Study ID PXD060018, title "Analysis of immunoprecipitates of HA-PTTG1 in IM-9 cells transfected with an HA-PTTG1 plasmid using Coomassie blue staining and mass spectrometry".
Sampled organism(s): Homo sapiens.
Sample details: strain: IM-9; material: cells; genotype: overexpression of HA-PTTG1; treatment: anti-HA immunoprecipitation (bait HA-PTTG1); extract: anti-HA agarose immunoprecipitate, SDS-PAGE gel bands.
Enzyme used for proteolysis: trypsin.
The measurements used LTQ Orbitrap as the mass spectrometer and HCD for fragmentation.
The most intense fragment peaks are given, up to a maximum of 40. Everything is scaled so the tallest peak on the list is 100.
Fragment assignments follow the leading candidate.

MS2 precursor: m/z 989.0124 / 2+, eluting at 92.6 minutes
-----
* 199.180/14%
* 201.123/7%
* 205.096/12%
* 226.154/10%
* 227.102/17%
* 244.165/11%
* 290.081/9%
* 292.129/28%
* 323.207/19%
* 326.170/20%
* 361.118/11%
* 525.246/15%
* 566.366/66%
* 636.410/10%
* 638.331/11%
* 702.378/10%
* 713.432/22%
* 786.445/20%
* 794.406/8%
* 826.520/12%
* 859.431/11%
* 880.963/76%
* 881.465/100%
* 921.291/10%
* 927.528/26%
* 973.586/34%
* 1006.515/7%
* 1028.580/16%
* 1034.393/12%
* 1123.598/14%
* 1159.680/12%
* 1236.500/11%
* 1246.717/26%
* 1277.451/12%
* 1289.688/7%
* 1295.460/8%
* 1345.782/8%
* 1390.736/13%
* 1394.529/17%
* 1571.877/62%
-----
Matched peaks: 205.10 y1+ +W, 292.13 y2+ +S, 702.38 y6+, 927.53 y8+ +PK, 1028.58 y9+ +T, 1289.69 y11+ +NF, 1390.74 y12+ +T, 638.33 b11++, 199.18 a2+
Peptide call: LIC[Carbamidomethyl]EATNFTPKPITVSW (90%)
Chemical formula: C91H141N21O26S
Calculated mass: 1976.0077 Da
Mass error: +1.3 ppm
Matched intensity: 17%
Cleavages seen: 7 of 16
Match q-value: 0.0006
Peptide ends: one end was not made by the enzyme